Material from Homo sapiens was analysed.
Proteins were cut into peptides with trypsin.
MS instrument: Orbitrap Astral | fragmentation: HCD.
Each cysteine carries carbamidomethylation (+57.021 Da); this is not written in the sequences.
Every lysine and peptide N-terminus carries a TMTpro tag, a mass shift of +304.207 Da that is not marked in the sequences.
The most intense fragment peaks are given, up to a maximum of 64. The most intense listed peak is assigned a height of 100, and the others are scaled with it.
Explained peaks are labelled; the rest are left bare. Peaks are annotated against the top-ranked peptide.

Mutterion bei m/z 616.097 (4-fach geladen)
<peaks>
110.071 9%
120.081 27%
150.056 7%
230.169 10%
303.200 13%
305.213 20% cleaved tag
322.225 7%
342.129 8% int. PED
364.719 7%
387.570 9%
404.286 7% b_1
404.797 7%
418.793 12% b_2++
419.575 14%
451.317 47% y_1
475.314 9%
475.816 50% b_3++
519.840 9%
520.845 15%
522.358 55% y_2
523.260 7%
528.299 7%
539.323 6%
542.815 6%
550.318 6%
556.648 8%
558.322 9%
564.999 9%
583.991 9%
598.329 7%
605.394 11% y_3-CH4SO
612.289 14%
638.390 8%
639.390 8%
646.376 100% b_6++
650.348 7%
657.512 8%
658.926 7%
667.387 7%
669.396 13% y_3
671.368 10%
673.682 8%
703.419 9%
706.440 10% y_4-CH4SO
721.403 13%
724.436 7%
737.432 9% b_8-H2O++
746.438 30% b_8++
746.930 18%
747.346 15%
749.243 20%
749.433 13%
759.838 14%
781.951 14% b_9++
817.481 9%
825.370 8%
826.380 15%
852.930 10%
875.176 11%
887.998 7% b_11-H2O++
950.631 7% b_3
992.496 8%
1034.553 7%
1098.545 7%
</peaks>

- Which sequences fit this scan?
  1. VKNPEDLSAETM(+15.99)AK 99%

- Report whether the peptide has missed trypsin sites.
  After K2; 1 in total.

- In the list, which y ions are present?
  y1, y2 and y3.

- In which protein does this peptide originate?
  Protein phosphatase methylesterase 1 (PPME1, Q9Y570), residues 120 to 133.